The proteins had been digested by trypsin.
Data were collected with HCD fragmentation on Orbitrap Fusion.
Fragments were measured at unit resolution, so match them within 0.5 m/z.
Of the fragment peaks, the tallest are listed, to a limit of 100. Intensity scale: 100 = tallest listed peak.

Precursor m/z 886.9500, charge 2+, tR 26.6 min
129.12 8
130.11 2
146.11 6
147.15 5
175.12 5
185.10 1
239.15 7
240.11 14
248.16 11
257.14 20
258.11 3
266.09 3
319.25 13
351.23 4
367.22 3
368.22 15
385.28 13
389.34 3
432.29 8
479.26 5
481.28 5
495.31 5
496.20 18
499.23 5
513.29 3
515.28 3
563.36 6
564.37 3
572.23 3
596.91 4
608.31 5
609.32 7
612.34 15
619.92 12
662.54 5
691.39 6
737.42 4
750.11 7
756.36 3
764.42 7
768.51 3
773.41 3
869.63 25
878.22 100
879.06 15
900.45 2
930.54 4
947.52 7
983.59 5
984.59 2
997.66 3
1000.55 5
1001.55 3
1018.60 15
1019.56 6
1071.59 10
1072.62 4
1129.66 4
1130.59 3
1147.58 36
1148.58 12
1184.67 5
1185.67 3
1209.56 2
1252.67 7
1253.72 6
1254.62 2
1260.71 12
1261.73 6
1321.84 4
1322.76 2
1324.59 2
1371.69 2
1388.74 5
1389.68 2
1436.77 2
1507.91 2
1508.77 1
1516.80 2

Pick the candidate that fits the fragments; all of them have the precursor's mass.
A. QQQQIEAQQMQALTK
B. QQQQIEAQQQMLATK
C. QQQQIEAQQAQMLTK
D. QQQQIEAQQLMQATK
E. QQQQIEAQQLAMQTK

The answer is B.

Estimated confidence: 0.99
Identified fragments:
  878.22 p-H2O++
  1147.58 y(10)
  257.14 b(2)
  496.20 b(4)-NH3
  1018.60 y(9)
  368.22 b(3)-NH3
  240.11 b(2)-NH3
  385.28 b(3)
  319.25 y(3)
  1148.58 y(10) isotope
  1260.71 y(11)
  248.16 y(2)
  432.29 y(4)
  129.12 y(1)-H2O
  239.15 b(2)-H2O
  609.32 b(5)-NH3
  947.52 y(8)
  563.36 y(5)
  1019.56 y(9) isotope
  691.39 y(6)
  1261.73 y(11) isotope
  147.15 y(1)
  1388.74 y(12)
  1000.55 y(9)-H2O
  608.31 b(5)-H2O
  495.31 b(4)-H2O
  1129.66 y(10)-H2O
  737.42 b(6)-H2O
  930.54 y(8)-NH3
  513.29 b(4)
  367.22 b(3)-H2O
  1436.77 b(12)-H2O
  1516.80 y(13)
  1389.68 y(12) isotope
  1371.69 y(12)-NH3
  1324.59 b(11)-NH3